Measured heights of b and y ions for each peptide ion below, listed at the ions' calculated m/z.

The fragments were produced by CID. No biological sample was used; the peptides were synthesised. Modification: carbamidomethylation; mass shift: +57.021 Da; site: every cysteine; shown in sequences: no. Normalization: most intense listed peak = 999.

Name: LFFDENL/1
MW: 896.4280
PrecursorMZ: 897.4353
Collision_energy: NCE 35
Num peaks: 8
375.187 50 y3
408.228 40 b3
490.214 100 y4
523.255 260 b4
637.283 470 y5
652.298 659 b5
766.341 999 b6
784.351 140 y6

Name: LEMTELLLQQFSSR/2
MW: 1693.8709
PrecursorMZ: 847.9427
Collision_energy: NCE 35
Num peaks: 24
262.151 90 y2
349.183 270 y3
374.174 10 b3
475.222 30 b4
496.251 430 y4
604.265 90 b5
624.310 649 y5
717.349 260 b6
726.879 100 y12²⁺
752.369 999 y6
791.401 20 y13²⁺
830.433 759 b7
865.453 869 y7
943.517 519 b8
978.537 500 y8
1071.575 330 b9
1091.621 270 y9
1199.634 290 b10
1220.663 90 y10
1321.711 60 y11
1346.702 360 b11
1433.734 200 b12
1452.752 20 y12
1520.766 30 b13

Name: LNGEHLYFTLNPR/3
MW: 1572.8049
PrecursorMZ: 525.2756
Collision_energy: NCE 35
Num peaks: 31
175.119 40 y1
193.611 20 y3²⁺
228.134 111 b2
250.153 40 y4²⁺
272.172 151 y2
276.132 20 b5²⁺
285.156 20 b3
300.677 81 y5²⁺
332.674 30 b6²⁺
374.211 182 y6²⁺
386.215 444 y3
414.198 91 b4
455.743 50 y7²⁺
487.740 232 b8²⁺
499.299 464 y4
512.285 61 y8²⁺
538.264 81 b9²⁺
551.257 71 b5
580.814 151 y9²⁺
594.806 172 b10²⁺
600.346 353 y5
645.336 50 y10²⁺
651.828 101 b11²⁺
664.341 50 b6
673.846 999 y11²⁺
730.868 525 y12²⁺
747.415 232 y6
827.405 111 b7
910.478 30 y7
974.473 81 b8
1075.521 61 b9

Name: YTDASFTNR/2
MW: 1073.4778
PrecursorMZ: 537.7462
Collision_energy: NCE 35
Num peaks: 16
175.119 40 y1
265.118 250 b2
289.162 50 y2
312.659 10 y5²⁺
380.145 140 b3
390.210 190 y3
405.691 20 y7²⁺
451.182 170 b4
456.215 40 y8²⁺
624.310 559 y5
685.283 70 b6
695.347 220 y6
786.330 20 b7
810.374 999 y7
900.373 20 b8
911.422 90 y8

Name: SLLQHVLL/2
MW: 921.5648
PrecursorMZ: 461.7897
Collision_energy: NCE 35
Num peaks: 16
132.102 50 y1
201.123 260 b2
245.186 160 y2
314.207 90 b3
339.700 80 b6²⁺
344.254 20 y3
361.732 240 y6²⁺
396.242 829 b7²⁺
418.274 30 y7²⁺
442.266 30 b4
481.313 100 y4
579.325 60 b5
609.372 190 y5
678.393 390 b6
722.456 639 y6
791.477 999 b7

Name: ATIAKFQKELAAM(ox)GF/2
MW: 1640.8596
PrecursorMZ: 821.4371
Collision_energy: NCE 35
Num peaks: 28
286.176 100 b3
357.213 233 b4
370.143 333 y3
441.180 233 y4
485.308 133 b5
512.217 200 y5
601.351 33 b11²⁺
625.301 233 y6
632.377 366 b6
636.869 166 b12²⁺
643.334 200 y11²⁺
678.853 533 y12²⁺
710.387 333 b13²⁺
735.395 200 y13²⁺
738.898 300 b14²⁺
754.344 133 y7
760.435 500 b7
785.919 33 y14²⁺
882.439 433 y8
888.530 233 b8
1010.498 300 y9
1017.573 233 b9
1130.657 932 b10
1157.566 966 y10
1201.694 999 b11
1272.731 699 b12
1285.661 233 y11
1356.698 100 y12

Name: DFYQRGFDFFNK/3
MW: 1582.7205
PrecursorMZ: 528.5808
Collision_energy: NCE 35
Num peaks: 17
263.103 140 b2
355.666 10 b5²⁺
384.177 10 b6²⁺
408.224 40 y3
409.198 10 y6²⁺
426.166 30 b3
457.711 50 b7²⁺
515.225 20 b8²⁺
515.759 70 y8²⁺
555.293 50 y4
579.788 210 y9²⁺
588.759 20 b9²⁺
661.320 999 y10²⁺
662.293 629 b10²⁺
670.320 100 y5
767.347 20 b6
874.409 10 y7

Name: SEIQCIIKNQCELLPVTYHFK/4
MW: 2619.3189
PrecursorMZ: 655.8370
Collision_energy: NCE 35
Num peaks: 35
217.082 60 b2
294.181 10 y2
330.166 30 b3
446.240 240 y7²⁺
458.225 20 b4
502.782 40 y8²⁺
543.784 10 b9²⁺
550.277 10 y13³⁺
559.324 20 y9²⁺
592.975 100 y14³⁺
594.303 20 y4
607.814 50 b10²⁺
618.255 30 b5
623.845 30 y10²⁺
630.670 70 y15³⁺
687.829 40 b11²⁺
695.351 70 y5
703.860 90 y11²⁺
721.708 150 y17³⁺
731.339 30 b6
752.350 160 b12²⁺
764.394 280 y18³⁺
767.890 20 y12²⁺
776.389 10 b19³⁺
794.420 40 y6
802.089 999 y19³⁺
808.892 130 b13²⁺
824.911 60 y13²⁺
844.423 50 b7
845.103 40 y20³⁺
865.434 60 b14²⁺
891.472 420 y7
945.501 10 y15²⁺
1004.556 30 y8
1082.058 10 y17²⁺

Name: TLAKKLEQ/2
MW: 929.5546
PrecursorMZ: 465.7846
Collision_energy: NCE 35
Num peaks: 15
147.076 90 y1
215.139 260 b2
276.119 20 y2
286.176 50 b3
358.719 440 y6²⁺
389.203 20 y3
392.750 20 b7²⁺
414.271 20 b4
415.261 230 y7²⁺
517.298 140 y4
542.366 30 b5
645.393 220 y5
655.450 70 b6
716.430 999 y6
784.493 240 b7

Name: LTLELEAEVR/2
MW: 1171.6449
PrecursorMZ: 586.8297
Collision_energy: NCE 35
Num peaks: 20
175.119 50 y1
215.139 260 b2
274.187 240 y2
328.223 60 b3
403.230 280 y3
423.222 20 y7²⁺
457.266 390 b4
474.267 619 y4
479.764 599 y8²⁺
530.288 160 y9²⁺
570.350 370 b5
603.310 939 y5
699.392 250 b6
716.394 999 y6
770.429 150 b7
845.436 719 y7
899.472 140 b8
958.520 929 y8
998.540 160 b9
1059.568 110 y9

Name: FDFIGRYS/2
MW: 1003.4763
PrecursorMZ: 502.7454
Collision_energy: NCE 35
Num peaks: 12
263.103 260 b2
371.698 80 y6²⁺
410.171 410 b3
425.214 100 y3
450.224 20 b7²⁺
482.236 999 y4
523.255 240 b4
580.277 40 b5
595.320 310 y5
736.378 10 b6
742.388 460 y6
857.415 30 y7

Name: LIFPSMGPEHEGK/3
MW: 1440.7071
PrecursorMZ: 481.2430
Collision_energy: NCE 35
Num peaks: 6
227.175 80 b2
374.244 20 b3
534.743 140 y10²⁺
599.278 30 y5
608.277 999 y11²⁺
664.819 40 y12²⁺

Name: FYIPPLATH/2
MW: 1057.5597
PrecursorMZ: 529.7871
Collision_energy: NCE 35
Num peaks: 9
311.139 539 b2
318.179 40 y6²⁺
374.721 70 y7²⁺
424.223 410 b3
456.253 30 y8²⁺
521.276 40 b4
538.298 20 y5
635.351 999 y6
748.435 230 y7